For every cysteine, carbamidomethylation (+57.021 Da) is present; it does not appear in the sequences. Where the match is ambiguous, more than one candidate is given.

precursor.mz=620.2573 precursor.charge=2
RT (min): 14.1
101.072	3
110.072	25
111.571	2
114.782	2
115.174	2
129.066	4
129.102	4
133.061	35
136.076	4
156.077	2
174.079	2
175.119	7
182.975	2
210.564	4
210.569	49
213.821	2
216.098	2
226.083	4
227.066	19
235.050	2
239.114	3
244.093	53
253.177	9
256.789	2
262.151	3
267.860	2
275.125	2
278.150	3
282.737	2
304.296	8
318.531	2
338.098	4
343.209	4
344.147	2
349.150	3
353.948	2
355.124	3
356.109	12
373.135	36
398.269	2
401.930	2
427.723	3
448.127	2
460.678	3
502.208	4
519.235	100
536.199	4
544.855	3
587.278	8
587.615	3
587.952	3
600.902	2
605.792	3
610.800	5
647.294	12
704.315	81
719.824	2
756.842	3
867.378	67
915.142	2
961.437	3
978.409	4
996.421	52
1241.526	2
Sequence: DQEYGQPCSR
P(correct): 99%
Lower-ranked matches: none in contention
PTMs: only the fixed ones
Mass error: +1.2 ppm
Explained intensity: 67%
Bond coverage: 7 of 9
From protein: PR domain-containing protein 11 (PRDM11, Q9NQV5)
Protein positions: 67-76
Organism: Homo sapiens
Neutral mass: 1238.500 Da
Stretches of unproven order: D1-Q2, P7-C8
Marked peaks:
101.072	3 immonium Q
110.072	25 unknown
111.571	2 unknown
114.782	2 unknown
115.174	2 unknown
129.066	4 unknown
129.102	4 unknown
133.061	35 unknown
136.076	4 immonium Y
156.077	2 unknown
174.079	2 unknown
175.119	7 y_1
182.975	2 unknown
210.564	4 unknown
210.569	49 unknown
213.821	2 unknown
216.098	2 a_2
226.083	4 b_2-H2O
227.066	19 b_2-NH3
235.050	2 unknown
239.114	3 unknown
244.093	53 b_2
253.177	9 unknown
256.789	2 unknown
262.151	3 y_2
267.860	2 unknown
275.125	2 unknown
278.150	3 unknown
282.737	2 unknown
304.296	8 unknown
318.531	2 unknown
338.098	4 unknown
343.209	4 unknown
344.147	2 y_6-NH3++
349.150	3 int. YGQ
353.948	2 unknown
355.124	3 b_3-H2O
356.109	12 b_3-NH3
373.135	36 b_3
398.269	2 unknown
401.930	2 unknown
427.723	3 unknown
448.127	2 unknown
460.678	3 unknown
502.208	4 y_4-NH3
519.235	100 y_4
536.199	4 b_4
544.855	3 unknown
587.278	8 unknown
587.615	3 unknown
587.952	3 unknown
600.902	2 unknown
605.792	3 unknown
610.800	5 unknown
647.294	12 y_5
704.315	81 y_6
719.824	2 unknown
756.842	3 unknown
867.378	67 y_7
915.142	2 unknown
961.437	3 unknown
978.409	4 y_8-H2O
996.421	52 y_8
1241.526	2 unknown

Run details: The analysed material came from Homo sapiens. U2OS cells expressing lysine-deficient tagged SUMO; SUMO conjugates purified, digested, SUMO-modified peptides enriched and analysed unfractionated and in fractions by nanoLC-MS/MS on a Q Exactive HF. Recorded for this sample: strain: U2OS; material: cells; method: Q Exactive HF. Digested with trypsin. Fragmentation was done with HCD.